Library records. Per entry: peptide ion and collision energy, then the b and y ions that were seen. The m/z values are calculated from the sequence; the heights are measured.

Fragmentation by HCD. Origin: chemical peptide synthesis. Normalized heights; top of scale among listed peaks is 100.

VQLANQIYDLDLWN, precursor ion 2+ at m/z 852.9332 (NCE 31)
133.061; 21 [y1] / 228.134; 64 [b2] / 319.140; 100 [y2] / 341.218; 37 [b3] / 412.255; 16 [b4]
526.298; 20 [b5] / 654.357; 54 [b6] / 767.441; 54 [b7] / 930.504; 13 [b8] / 1045.531; 22 [b9]
1158.615; 10 [b10] / 1273.642; 22 [b11]

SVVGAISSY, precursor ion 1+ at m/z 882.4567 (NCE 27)
182.081; 4 [y1] / 187.108; 8 [b2] / 269.113; 10 [y2] / 286.176; 7 [b3] / 343.198; 14 [b4]
356.145; 14 [y3] / 414.235; 100 [b5] / 469.229; 10 [y4] / 527.319; 32 [b6] / 540.266; 3 [y5]
597.288; 6 [y6] / 614.351; 12 [b7] / 696.356; 13 [y7] / 701.383; 3 [b8]

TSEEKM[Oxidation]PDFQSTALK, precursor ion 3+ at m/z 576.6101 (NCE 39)
147.113; 65 [y1] / 189.087; 80 [b2] / 260.197; 39 [y2] / 318.130; 5 [b3] / 331.234; 23 [y3]
432.282; 22 [y4] / 447.172; 10 [b4] / 503.764; 10 [y9++] / 519.314; 67 [y5] / 575.267; 15 [b5]
577.282; 8 [y10++] / 647.372; 27 [y6] / 722.303; 8 [b6] / 794.441; 49 [y7] / 909.468; 18 [y8]
934.382; 4 [b8] / 1006.520; 100 [y9] / 1153.556; 10 [y10]

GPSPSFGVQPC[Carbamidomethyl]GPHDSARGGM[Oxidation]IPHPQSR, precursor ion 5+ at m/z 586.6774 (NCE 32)
155.081; 35 [b2] / 175.119; 5 [y1] / 242.114; 21 [b3] / 244.135; 12 [y4++] / 339.166; 2 [b4]
361.191; 7 [y6++] / 390.210; 1 [y3] / 426.198; 2 [b5] / 470.574; 8 [y13+++] / 487.262; 26 [y4]
554.602; 9 [y15+++] / 573.267; 5 [b6] / 586.953; 18 [y16+++] / 605.960; 25 [y17+++] / 612.281; 8 [b18+++]
624.321; 5 [y5] / 626.322; 3 [y11++] / 630.288; 10 [b7] / 631.288; 3 [b19+++] / 659.304; 17 [y18+++]
691.655; 100 [y19+++] / 705.357; 9 [y13++] / 721.374; 10 [y6] / 734.341; 3 [y20+++] / 762.870; 5 [y14++]
786.371; 7 [y22+++] / 831.400; 3 [y15++] / 835.394; 4 [y23+++] / 857.415; 2 [b9] / 864.405; 2 [y24+++]
879.926; 5 [y16++] / 908.437; 8 [y17++] / 988.452; 3 [y18++] / 1036.979; 12 [y19++]

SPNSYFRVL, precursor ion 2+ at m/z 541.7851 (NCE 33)
132.102; 10 [y1] / 185.092; 25 [b2] / 231.170; 4 [y2] / 299.135; 8 [b3] / 386.167; 5 [b4]
387.271; 10 [y3] / 426.704; 4 [b7++] / 498.269; 29 [y8++] / 534.340; 52 [y4] / 697.403; 44 [y5]
784.435; 83 [y6] / 898.478; 100 [y7] / 995.531; 4 [y8]